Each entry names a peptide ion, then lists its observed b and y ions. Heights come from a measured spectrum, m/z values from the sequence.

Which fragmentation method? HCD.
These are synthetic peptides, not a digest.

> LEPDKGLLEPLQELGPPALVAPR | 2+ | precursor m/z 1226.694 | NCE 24
• 175.119  20 y1
• 243.134  30 b2
• 272.172  130 y2
• 343.209  190 y3
• 442.277  30 y4
• 555.361  40 y5
• 583.309  50 b5
• 624.359  90 y12++
• 640.330  30 b6
• 723.451  20 y7
• 753.414  390 b7
• 820.504  190 y8
• 866.498  210 b8
• 877.525  200 y9
• 990.609  120 y10
• 995.541  559 b9
• 999.591  260 y19++
• 1092.594  20 b10
• 1105.631  999 y21++
• 1119.652  70 y11
• 1205.678  50 b11
• 1247.711  70 y12
• 1333.736  50 b12
• 1360.795  20 y13
• 1457.848  629 y14
• 1462.779  60 b13
• 1575.863  100 b14
• 1586.890  220 y15
• 1632.884  80 b15
• 1699.974  100 y16
• 1813.058  20 y17
• 1870.080  100 y18
• 1898.027  20 b18

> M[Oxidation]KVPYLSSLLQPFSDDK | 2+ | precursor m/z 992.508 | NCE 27
• 147.113  24 y1
• 262.140  60 y2
• 276.138  409 b2
• 375.206  999 b3
• 377.167  12 y3
• 464.199  36 y4
• 635.322  24 b5
• 708.320  385 y6
• 748.406  60 b6
• 805.409  60 y14++
• 835.438  24 b7
• 836.378  60 y7
• 854.943  48 y15++
• 949.463  60 y8
• 1035.554  24 b9
• 1062.547  24 y9
• 1148.638  36 b10
• 1149.579  48 y10
• 1236.611  144 y11
• 1276.697  96 b11
• 1349.695  72 y12
• 1512.758  24 y13
• 1609.811  879 y14
• 1708.879  72 y15
• 1722.877  12 b15

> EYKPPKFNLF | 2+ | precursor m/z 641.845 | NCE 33
• 166.086  100 y1
• 279.170  50 y2
• 293.113  30 b2
• 431.745  60 y7++
• 495.792  50 y8++
• 518.261  20 b4
• 668.377  30 y5
• 765.429  130 y6
• 862.482  999 y7
• 890.477  10 b7
• 990.577  60 y8
• 1004.520  20 b8

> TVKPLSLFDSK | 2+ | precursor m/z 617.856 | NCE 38
• 147.113  160 y1
• 201.123  280 b2
• 234.145  500 y2
• 349.172  170 y3
• 426.271  60 b4
• 453.750  80 y8++
• 496.240  260 y4
• 517.798  70 y9++
• 539.355  70 b5
• 609.324  130 y5
• 696.356  350 y6
• 809.440  170 y7
• 906.493  999 y8
• 1034.588  170 y9

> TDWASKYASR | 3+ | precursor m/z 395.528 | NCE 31
• 175.119  240 y1
• 217.082  210 b2
• 262.151  130 y2
• 312.677  90 y5++
• 333.188  430 y3
• 356.193  190 y6++
• 391.711  320 y7++
• 403.161  30 b3
• 474.198  10 b4
• 484.751  250 y8++
• 496.251  999 y4
• 542.265  140 y9++
• 624.346  240 y5
• 711.378  729 y6
• 782.416  619 y7

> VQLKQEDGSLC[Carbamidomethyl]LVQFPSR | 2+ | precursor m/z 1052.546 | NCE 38
• 175.119  150 y1
• 228.134  999 b2
• 341.218  130 b3
• 359.204  370 y3
• 506.272  230 y4
• 597.372  120 b5
• 634.331  240 y5
• 733.399  160 y6
• 846.483  120 y7
• 882.441  30 y15++
• 1006.514  190 y8
• 1119.598  110 y9
• 1206.630  100 y10
• 1263.651  549 y11
• 1378.678  260 y12
• 1507.721  190 y13
• 1635.780  110 y14